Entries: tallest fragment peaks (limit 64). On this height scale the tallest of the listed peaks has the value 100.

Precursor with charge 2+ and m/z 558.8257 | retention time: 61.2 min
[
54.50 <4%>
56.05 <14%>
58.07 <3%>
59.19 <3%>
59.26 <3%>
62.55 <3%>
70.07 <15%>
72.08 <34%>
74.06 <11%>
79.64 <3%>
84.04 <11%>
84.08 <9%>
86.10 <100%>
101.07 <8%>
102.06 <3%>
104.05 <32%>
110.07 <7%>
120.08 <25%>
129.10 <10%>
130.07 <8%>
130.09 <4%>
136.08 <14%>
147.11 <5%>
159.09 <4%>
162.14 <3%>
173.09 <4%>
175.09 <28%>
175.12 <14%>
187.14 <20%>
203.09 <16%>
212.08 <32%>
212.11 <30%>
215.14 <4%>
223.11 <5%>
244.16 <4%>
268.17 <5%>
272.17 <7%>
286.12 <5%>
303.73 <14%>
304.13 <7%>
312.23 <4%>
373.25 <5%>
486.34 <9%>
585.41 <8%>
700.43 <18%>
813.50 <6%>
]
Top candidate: MATIDVLVVR (confidence 99%)
Mods: none | Elemental formula: C49H89N13O14S | Error: -0.4 ppm | Bond coverage: 7 of 9 | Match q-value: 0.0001 | Protein's organism: Fructobacillus tropaeoli | Observed mass: 1115.637 Da | Stretches of unproven order: M1-A2
Peak identities:
y1 175.12
y3 373.25
y4 486.34
y5 585.41
y6 700.43
b2 203.09
b3 304.13
b3-H2O 286.12
a2 175.09
int AT 173.09
int TI-CO 187.14
int TI 215.14
int VLV 312.23
immonium V 72.08
immonium T 74.06
immonium L/I 86.10
immonium M 104.05

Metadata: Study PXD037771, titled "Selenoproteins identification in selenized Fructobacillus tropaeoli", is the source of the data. The sample was obtained from Fructobacillus tropaeoli. Recorded for this sample: strain: CRL 2034; material: cell-free extract; medium: MRSf; time: 24 h growth; extract: size-exclusion chromatography selenium peak fraction, trypsin digest. Protease used: trypsin. Mass spectrometer Q Exactive HF, fragmentation HCD.